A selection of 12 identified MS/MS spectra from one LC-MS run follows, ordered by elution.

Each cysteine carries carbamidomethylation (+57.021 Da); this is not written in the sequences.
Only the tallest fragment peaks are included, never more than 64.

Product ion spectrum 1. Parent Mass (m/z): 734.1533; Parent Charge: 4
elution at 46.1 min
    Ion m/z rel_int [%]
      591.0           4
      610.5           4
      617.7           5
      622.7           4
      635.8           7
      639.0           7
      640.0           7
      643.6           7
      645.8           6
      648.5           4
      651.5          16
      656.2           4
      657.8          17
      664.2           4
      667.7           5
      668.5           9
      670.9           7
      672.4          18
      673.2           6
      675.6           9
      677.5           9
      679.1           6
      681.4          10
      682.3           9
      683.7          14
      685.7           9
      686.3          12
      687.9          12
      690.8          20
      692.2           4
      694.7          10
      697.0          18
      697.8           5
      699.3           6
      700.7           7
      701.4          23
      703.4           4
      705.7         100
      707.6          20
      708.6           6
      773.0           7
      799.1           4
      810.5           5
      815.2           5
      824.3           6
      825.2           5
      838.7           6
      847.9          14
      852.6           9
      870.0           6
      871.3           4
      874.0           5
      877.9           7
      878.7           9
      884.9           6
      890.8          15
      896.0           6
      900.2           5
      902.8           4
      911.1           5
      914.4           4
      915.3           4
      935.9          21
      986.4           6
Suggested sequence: DAKFRRNQKFANRGTVEAIRQAKASA (0.90)
Theoretical neutral mass: 2932.5856 Da
Backbone bonds with an ion: 1 of 25
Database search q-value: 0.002
Protein's organism: Schizosaccharomyces pombe
Measured neutral mass: 2932.584 Da
What each peak is: y13++ (651.5)

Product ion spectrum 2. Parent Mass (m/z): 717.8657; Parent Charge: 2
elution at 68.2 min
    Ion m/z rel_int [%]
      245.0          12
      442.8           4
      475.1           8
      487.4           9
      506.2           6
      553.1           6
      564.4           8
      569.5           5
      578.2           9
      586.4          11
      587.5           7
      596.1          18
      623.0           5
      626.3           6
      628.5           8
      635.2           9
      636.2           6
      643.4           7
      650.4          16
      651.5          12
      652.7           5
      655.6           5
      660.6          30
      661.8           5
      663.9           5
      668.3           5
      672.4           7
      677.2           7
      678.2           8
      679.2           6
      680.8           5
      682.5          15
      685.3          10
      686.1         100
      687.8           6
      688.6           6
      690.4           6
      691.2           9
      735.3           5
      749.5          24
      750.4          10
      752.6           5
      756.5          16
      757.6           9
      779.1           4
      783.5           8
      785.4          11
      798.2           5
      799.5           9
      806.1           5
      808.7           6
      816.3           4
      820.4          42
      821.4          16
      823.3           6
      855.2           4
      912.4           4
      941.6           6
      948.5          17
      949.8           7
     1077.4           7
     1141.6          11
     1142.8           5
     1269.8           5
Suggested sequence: DELEKAVRSIQM[+15.9949] (0.99)
Theoretical neutral mass: 1433.7184 Da
Backbone bonds with an ion: 10 of 11
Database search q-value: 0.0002
Protein's organism: Schizosaccharomyces pombe
Measured neutral mass: 1433.717 Da
What each peak is: y5 (650.4) | y6 (749.5) | y7 (820.4) | y8 (948.5) | y8++ (475.1) | y9 (1077.4) | y10++ (596.1) | y11++ (660.6) | b2 (245.0) | b4 (487.4) | b6 (686.1) | b7 (785.4) | b8 (941.6) | b10 (1141.6) | b11 (1269.8) | b6-H2O (668.3) | y6 isotope (750.4) | y7 isotope (821.4) | b10 isotope (1142.8)

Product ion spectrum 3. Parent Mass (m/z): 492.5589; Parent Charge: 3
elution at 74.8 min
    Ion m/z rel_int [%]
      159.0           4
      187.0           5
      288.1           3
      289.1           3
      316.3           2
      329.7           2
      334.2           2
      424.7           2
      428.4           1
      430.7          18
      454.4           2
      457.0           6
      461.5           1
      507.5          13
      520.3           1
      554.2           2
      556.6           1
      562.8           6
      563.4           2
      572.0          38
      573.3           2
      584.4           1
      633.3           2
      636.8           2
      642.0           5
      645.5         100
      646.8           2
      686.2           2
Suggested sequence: DAFETGSWKFKC (0.99)
Theoretical neutral mass: 1474.6551 Da
Backbone bonds with an ion: 4 of 11
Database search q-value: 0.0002
Protein's organism: Schizosaccharomyces pombe
Measured neutral mass: 1474.655 Da
What each peak is: y7++ (457.0) | y8++ (507.5) | y9++ (572.0) | y10++ (645.5) | y10+++ (430.7) | b2 (187.0) | b3 (334.2) | y9-H2O++ (562.8)

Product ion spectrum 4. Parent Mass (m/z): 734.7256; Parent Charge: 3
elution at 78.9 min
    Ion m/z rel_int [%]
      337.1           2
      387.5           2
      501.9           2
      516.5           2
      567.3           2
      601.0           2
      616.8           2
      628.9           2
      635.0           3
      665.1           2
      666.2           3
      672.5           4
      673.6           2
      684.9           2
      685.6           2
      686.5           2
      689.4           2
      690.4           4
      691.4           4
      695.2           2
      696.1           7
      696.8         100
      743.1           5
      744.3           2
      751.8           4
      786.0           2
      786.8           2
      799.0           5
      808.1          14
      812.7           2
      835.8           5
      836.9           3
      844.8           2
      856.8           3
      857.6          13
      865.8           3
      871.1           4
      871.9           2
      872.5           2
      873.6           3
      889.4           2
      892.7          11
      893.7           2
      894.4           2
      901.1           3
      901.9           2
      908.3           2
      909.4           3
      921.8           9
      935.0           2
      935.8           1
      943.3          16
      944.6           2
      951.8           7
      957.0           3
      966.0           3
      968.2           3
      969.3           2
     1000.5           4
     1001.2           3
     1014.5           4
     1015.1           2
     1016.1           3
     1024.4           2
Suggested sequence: DGQTAVEIRVFQGERELVR (0.99)
Theoretical neutral mass: 2201.1553 Da
Backbone bonds with an ion: 4 of 18
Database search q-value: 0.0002
Protein's organism: Schizosaccharomyces pombe
Measured neutral mass: 2201.155 Da
What each peak is: y5 (672.5) | y15++ (901.1) | y18+++ (696.8) | b18++ (1014.5)

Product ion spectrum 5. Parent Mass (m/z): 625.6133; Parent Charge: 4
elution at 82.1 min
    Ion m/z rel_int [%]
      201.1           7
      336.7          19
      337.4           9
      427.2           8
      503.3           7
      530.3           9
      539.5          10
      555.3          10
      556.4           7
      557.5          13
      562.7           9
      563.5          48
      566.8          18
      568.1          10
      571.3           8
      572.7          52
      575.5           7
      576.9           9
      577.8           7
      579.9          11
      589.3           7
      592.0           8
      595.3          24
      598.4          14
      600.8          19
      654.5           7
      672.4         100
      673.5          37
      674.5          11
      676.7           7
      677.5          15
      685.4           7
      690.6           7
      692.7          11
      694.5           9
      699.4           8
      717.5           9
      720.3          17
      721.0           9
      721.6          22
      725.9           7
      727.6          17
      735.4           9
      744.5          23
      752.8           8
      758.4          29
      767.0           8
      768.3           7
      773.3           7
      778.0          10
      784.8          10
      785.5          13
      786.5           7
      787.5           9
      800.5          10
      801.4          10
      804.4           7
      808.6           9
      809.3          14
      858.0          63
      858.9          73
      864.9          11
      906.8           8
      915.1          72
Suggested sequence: DILARAKNGTGKTAAFVIPSLEKV (0.90)
Theoretical neutral mass: 2498.4221 Da
Backbone bonds with an ion: 7 of 23
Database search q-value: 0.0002
Protein's organism: Schizosaccharomyces pombe
Measured neutral mass: 2498.424 Da
What each peak is: y5 (575.5) | y6 (672.4) | y7 (785.5) | y21+++ (720.3) | b14++ (699.4) | b15++ (735.4) | b16++ (808.6) | b17++ (858.0) | b17+++ (572.7) | y6-H2O (654.5) | b15-H2O++ (725.9) | a2 (201.1) | y6 isotope (673.5) | y7 isotope (786.5)

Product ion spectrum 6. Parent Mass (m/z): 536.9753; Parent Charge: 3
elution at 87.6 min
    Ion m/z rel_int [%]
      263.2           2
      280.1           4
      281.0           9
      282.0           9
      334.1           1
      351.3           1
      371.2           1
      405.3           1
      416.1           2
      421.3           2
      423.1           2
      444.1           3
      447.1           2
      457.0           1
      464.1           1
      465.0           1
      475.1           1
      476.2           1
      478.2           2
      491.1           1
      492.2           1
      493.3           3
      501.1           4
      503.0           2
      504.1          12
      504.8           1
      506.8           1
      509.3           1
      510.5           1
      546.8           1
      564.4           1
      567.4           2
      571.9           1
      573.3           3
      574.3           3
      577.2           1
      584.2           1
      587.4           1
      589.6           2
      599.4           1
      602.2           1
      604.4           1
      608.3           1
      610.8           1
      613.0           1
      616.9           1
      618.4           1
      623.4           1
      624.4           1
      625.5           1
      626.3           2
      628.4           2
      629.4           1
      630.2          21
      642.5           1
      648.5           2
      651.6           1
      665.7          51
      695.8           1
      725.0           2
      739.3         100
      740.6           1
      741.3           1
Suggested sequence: DEVRKLPPPIIAFN (0.99)
Theoretical neutral mass: 1607.9035 Da
Backbone bonds with an ion: 4 of 13
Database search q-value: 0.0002
Protein's organism: Schizosaccharomyces pombe
Measured neutral mass: 1607.904 Da
What each peak is: y2 (280.1) | b10++ (573.3) | b11++ (630.2) | b12++ (665.7) | b12+++ (444.1) | b13++ (739.3) | y2-NH3 (263.2)

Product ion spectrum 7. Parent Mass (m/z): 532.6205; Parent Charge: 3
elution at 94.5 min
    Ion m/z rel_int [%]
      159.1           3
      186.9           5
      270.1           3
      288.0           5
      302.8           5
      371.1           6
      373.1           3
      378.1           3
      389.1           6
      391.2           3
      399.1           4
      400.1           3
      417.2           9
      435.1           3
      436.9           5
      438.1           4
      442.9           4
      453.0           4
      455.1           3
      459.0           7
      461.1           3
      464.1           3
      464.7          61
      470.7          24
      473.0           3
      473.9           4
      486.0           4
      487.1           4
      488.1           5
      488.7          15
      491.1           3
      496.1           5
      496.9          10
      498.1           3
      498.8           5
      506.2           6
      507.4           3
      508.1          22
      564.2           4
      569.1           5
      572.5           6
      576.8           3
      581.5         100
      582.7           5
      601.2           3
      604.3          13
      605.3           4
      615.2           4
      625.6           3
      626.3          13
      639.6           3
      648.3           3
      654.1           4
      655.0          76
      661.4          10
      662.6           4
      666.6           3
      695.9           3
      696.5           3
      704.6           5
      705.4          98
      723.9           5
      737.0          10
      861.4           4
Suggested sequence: DATFFPSLLPKKTM (0.99)
Theoretical neutral mass: 1594.8429 Da
Backbone bonds with an ion: 5 of 13
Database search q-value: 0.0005
Protein's organism: Schizosaccharomyces pombe
Measured neutral mass: 1594.840 Da
What each peak is: y5 (604.3) | y9++ (508.1) | y10++ (581.5) | y11++ (655.0) | y12++ (705.4) | y12+++ (470.7) | b2 (186.9) | b3 (288.0) | b4 (435.1) | b9++ (496.9) | y12-H2O+++ (464.7) | b4-H2O (417.2) | b6-H2O (661.4) | y5 isotope (605.3) | b6-H2O isotope (662.6)

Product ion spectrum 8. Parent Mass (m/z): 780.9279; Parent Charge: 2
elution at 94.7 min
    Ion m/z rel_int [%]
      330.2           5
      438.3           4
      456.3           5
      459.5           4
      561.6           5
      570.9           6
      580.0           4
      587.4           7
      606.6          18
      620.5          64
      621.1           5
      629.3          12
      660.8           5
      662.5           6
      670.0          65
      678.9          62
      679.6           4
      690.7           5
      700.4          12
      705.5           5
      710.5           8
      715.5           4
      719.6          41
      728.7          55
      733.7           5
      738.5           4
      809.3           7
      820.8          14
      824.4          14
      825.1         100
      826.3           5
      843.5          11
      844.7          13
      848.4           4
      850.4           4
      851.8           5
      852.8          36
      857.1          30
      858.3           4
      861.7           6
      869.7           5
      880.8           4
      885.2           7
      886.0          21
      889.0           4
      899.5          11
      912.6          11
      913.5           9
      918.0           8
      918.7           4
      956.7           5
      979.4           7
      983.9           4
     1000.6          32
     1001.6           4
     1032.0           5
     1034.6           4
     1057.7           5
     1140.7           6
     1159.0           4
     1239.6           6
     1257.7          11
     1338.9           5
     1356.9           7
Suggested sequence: [+42.0106]-SSLEQLKATGTVVVS (0.99)
Theoretical neutral mass: 1559.8407 Da
Backbone bonds with an ion: 9 of 14
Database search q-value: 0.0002
Protein's organism: Schizosaccharomyces pombe
Measured neutral mass: 1559.841 Da
What each peak is: y7 (662.5) | y9 (861.7) | b3 (330.2) | b5 (587.4) | b6 (700.4) | b8 (899.5) | b9 (1000.6) | b10 (1057.7) | b12 (1257.7) | b12++ (629.3) | b13 (1356.9) | b13++ (678.9) | b14++ (728.7) | y8-H2O (715.5) | y9-H2O (843.5) | b11-H2O (1140.7) | b12-H2O (1239.6) | b13-H2O (1338.9) | b9 isotope (1001.6)

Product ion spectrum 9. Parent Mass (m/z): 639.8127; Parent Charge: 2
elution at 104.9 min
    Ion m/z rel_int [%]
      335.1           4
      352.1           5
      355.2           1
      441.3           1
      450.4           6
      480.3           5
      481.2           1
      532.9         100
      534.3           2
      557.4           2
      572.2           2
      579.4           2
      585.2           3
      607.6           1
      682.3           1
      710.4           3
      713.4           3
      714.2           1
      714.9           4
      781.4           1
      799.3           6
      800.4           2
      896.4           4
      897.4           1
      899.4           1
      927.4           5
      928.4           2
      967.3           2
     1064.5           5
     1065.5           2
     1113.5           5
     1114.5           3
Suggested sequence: DVPAGEMVKWF (0.99)
Theoretical neutral mass: 1277.6114 Da
Backbone bonds with an ion: 7 of 10
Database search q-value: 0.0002
Protein's organism: Schizosaccharomyces pombe
Measured neutral mass: 1277.611 Da
What each peak is: y2 (352.1) | y3 (480.3) | y4 (579.4) | y5 (710.4) | y7 (896.4) | y9 (1064.5) | y9++ (532.9) | b8 (799.3) | b9 (927.4) | b10 (1113.5) | y2-NH3 (335.1) | b7-H2O (682.3) | y3 isotope (481.2) | b8 isotope (800.4) | y7 isotope (897.4) | b9 isotope (928.4) | y9 isotope (1065.5) | b10 isotope (1114.5)

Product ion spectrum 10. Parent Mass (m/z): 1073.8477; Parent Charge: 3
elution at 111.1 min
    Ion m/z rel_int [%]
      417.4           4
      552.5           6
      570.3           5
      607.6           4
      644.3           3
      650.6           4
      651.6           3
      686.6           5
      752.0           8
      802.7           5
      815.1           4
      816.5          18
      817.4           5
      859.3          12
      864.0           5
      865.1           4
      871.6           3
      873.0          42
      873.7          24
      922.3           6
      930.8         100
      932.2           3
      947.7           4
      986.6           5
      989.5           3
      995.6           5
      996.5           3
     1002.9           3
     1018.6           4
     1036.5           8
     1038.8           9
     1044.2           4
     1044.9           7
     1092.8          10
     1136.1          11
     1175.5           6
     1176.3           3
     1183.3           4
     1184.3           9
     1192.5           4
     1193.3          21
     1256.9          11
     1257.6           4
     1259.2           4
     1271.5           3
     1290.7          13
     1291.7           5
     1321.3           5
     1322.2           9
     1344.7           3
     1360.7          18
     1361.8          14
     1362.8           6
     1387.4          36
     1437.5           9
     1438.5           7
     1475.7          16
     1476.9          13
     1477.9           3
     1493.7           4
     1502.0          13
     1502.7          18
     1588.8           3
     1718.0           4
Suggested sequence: DARKVPGFDNLSAMEIDPNLSIQEMTEQA (0.99)
Theoretical neutral mass: 3218.5224 Da
Backbone bonds with an ion: 16 of 28
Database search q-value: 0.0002
Protein's organism: Schizosaccharomyces pombe
Measured neutral mass: 3218.521 Da
What each peak is: y9 (1036.5) | y12 (1360.7) | y13 (1475.7) | y14 (1588.8) | b5 (570.3) | b8 (871.6) | b9 (986.6) | b11++ (607.6) | b13++ (686.6) | b14 (1502.7) | b15++ (816.5) | b16++ (873.0) | b17++ (930.8) | b20++ (1092.8) | b21++ (1136.1) | b22++ (1192.5) | b23++ (1256.9) | b24++ (1321.3) | b26++ (1437.5) | b27++ (1502.0) | b5-H2O (552.5) | b16-H2O++ (864.0) | y12 isotope (1361.8) | y13 isotope (1476.9)

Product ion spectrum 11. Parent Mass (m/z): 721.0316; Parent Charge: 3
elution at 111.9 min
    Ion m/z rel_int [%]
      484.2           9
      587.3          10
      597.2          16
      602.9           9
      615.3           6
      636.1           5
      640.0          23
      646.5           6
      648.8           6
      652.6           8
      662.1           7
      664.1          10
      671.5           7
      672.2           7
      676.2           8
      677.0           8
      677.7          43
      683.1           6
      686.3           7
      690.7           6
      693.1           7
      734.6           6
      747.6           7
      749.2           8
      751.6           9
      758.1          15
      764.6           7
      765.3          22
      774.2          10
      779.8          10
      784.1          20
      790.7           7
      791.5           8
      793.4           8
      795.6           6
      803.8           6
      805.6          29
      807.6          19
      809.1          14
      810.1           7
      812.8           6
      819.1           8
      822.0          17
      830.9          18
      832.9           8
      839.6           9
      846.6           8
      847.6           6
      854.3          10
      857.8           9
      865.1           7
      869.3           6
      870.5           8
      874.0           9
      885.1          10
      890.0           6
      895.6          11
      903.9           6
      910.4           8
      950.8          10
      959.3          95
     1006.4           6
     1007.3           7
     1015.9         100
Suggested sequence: DGESIIIEHPTYSAFQQII (0.90)
Theoretical neutral mass: 2160.0739 Da
Backbone bonds with an ion: 3 of 18
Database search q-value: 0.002
Protein's organism: Schizosaccharomyces pombe
Measured neutral mass: 2160.073 Da
What each peak is: y13++ (774.2) | b6 (615.3) | b17++ (959.3) | b18++ (1015.9) | b5-H2O or y4-NH3 (484.2) | b11++ or b6-H2O (597.2) | b15++ or y14++ (830.9)

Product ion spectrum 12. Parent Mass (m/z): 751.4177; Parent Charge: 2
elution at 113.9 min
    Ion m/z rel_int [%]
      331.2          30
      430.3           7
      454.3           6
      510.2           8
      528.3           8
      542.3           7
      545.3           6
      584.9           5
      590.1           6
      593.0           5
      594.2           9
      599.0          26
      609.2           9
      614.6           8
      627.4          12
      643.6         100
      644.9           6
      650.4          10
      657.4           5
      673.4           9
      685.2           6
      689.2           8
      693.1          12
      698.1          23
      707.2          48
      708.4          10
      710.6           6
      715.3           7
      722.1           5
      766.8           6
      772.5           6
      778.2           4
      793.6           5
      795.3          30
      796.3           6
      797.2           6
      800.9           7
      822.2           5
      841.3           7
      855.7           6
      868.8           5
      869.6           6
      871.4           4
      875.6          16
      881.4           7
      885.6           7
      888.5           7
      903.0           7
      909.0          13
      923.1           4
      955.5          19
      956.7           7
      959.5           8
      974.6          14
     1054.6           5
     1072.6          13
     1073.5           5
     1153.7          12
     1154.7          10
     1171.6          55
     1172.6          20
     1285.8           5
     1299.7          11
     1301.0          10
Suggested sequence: DTPDVVNFALVKLA (0.99)
Theoretical neutral mass: 1500.8188 Da
Backbone bonds with an ion: 9 of 13
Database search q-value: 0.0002
Protein's organism: Schizosaccharomyces pombe
Measured neutral mass: 1500.821 Da
What each peak is: y3 (331.2) | y4 (430.3) | y8 (875.6) | y9 (974.6) | y12 (1285.8) | y12++ (643.6) | b5 (528.3) | b6 (627.4) | b8 (888.5) | b9 (959.5) | b10 (1072.6) | b11 (1171.6) | b12 (1299.7) | b12++ (650.4) | b13++ (707.2) | b5-H2O (510.2) | b6-H2O (609.2) | b8-NH3 (871.4) | b10-H2O (1054.6) | b11-H2O (1153.7) | b10 isotope (1073.5) | b11-H2O isotope (1154.7) | b11 isotope (1172.6)

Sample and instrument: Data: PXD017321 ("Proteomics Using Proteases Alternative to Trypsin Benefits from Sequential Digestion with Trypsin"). The sample material stems from Schizosaccharomyces pombe OY26. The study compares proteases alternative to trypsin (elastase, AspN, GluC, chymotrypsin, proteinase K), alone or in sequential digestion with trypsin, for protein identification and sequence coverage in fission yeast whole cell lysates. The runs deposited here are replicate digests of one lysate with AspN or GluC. Recorded for this sample: strain: oy26; material: whole cell lysate; extract: in-gel digest with AspN. Protease for the digest: Asp-N. Instrument and fragmentation method: LTQ Orbitrap Elite, CID. The fragment scans are low resolution (about ±0.5 m/z).